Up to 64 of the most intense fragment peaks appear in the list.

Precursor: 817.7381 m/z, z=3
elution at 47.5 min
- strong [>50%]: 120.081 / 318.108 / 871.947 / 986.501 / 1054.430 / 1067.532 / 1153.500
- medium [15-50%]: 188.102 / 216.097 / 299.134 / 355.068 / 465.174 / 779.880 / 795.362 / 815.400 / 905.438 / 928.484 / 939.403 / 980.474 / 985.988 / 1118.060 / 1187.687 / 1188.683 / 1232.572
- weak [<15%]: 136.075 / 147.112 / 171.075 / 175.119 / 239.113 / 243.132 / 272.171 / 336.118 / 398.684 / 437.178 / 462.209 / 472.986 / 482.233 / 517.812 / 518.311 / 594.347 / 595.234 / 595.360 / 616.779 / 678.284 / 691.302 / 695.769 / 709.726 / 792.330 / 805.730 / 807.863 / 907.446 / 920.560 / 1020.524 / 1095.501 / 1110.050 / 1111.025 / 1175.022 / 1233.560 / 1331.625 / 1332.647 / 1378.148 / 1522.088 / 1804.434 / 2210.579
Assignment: NTTYDLIANIVHDGKPSEGSYR at M+1
Reliability: highly likely
Elemental formula: C106H164N30O37 | Monoisotopic mass: 2449.1874 Da | Matched intensity: 41% | Bonds covered: 14 of 21 | Taxon: Homo sapiens | Precursor neutral mass: 2450.192 Da (M+1 peak) | Order not shown by the fragments: N1-T2, N9-I10, G14-K15, P16-E18, G19-Y21
Ions assigned: y19++ = 1067.53 | y16++ = 871.95 | y7 = 795.36 | b2 = 216.10 | y20++ = 1118.06 | y15++ = 815.40 | y18++ = 985.99 | a2 = 188.10 | y17++ = 928.48 | y9 = 980.47 | b3-H2O = 299.13 | y14++ = 779.88 | y8-H2O = 905.44 | y11 = 1232.57 | y10 = 1095.50 | y11++ = 616.78 | y4 = 482.23 | y12 = 1331.63 | b5 = 595.23 | b6-NH3 = 691.30 | imm Y = 136.08 | y1 = 175.12

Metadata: Sample from Homo sapiens. Proteolytic enzyme: trypsin. The experiment used HCD for fragmentation.